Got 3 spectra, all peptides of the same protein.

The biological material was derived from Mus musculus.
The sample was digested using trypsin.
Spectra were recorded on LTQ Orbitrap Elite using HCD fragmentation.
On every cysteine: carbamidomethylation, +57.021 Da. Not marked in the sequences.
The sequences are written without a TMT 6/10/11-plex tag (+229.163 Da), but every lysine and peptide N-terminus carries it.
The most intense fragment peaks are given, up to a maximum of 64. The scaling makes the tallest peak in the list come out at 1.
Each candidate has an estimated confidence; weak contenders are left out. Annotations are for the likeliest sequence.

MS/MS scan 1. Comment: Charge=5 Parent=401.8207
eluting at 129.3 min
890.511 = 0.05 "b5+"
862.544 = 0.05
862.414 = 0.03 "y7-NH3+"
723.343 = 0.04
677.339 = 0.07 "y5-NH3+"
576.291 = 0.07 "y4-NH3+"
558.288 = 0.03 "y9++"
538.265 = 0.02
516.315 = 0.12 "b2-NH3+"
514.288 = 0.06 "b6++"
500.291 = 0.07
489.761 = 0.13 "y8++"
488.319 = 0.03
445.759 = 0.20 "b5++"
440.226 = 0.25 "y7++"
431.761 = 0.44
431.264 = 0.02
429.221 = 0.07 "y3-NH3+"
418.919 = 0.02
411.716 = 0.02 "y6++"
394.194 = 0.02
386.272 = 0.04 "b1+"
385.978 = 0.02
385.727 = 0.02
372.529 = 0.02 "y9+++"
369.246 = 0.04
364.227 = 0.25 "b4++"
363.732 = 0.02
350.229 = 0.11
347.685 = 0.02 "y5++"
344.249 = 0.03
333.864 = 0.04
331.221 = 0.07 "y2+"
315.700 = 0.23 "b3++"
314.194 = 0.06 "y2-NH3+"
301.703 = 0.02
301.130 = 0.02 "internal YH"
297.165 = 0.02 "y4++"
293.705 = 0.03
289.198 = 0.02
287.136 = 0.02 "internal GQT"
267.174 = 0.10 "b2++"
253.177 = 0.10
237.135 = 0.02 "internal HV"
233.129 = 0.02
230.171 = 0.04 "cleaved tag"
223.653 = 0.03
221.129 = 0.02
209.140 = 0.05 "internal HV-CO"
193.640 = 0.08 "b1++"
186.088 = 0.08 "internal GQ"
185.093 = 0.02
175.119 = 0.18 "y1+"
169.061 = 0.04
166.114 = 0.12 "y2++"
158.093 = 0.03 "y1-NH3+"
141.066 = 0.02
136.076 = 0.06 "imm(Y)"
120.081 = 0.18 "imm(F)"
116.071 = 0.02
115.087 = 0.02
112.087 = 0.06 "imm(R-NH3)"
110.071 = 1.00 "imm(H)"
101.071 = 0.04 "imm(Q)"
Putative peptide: RFPPYHVGQTFDRR
Match probability: 99%

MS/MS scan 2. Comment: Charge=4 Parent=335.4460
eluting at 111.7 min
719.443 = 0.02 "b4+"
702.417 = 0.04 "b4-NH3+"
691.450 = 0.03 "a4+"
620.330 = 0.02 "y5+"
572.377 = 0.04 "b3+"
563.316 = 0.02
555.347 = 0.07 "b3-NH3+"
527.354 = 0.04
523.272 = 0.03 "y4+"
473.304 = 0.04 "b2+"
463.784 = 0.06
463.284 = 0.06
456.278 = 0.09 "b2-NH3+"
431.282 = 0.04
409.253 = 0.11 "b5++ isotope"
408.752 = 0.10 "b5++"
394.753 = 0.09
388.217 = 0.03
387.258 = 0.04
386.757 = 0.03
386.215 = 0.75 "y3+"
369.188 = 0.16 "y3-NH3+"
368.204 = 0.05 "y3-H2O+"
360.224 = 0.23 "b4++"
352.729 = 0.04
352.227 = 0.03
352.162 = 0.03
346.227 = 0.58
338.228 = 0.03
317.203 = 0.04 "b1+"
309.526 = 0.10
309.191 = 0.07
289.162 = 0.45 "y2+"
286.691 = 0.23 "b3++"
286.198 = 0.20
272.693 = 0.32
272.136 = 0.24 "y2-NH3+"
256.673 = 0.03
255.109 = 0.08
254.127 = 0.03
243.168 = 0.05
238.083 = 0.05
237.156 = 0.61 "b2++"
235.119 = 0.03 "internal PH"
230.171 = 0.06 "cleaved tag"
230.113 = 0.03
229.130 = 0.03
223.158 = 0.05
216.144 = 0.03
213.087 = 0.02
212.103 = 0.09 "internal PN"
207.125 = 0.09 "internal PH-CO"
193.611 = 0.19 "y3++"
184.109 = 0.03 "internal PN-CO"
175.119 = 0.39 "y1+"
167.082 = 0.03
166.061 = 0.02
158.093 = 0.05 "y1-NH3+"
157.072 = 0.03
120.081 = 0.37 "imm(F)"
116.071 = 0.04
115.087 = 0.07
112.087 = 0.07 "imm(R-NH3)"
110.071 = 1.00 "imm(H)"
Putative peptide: SRVFPHPNR
Match probability: 99%

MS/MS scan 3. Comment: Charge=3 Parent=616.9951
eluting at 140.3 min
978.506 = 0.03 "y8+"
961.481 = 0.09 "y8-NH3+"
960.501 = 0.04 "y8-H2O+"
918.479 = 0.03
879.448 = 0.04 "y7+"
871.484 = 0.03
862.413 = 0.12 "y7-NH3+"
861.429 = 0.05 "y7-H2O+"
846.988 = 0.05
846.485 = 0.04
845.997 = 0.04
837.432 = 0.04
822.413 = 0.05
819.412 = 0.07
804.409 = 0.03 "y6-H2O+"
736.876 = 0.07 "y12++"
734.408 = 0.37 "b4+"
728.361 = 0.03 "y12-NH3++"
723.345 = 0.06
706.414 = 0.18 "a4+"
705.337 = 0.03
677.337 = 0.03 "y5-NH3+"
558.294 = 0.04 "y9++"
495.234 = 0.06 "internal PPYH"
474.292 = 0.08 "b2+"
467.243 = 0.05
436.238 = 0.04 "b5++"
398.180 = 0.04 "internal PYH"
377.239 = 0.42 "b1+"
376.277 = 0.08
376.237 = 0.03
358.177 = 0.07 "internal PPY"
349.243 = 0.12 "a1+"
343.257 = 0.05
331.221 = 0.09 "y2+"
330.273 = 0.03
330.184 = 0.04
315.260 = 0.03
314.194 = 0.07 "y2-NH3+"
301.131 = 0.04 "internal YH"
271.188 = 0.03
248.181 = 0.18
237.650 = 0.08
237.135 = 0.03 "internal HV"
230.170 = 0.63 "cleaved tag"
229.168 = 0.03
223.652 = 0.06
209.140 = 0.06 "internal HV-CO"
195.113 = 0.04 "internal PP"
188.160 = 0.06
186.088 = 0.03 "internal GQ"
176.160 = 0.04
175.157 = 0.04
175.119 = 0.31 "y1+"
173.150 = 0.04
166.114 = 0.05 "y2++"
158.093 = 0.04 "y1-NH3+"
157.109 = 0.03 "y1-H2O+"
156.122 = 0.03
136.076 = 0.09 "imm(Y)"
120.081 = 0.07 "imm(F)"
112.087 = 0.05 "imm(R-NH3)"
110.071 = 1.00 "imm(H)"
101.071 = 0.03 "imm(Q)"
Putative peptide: FPPYHVGQTFDRR
Match probability: 99%

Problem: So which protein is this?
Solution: Y-box-binding protein 3 (Ybx3, Q9JKB3).

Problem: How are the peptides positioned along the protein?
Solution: RFPPYHVGQTFDRR (228-241), FPPYHVGQTFDRR (229-241), SRVFPHPNR (242-250).

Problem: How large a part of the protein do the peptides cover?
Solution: Out of 361 residues, 23; that is 6%.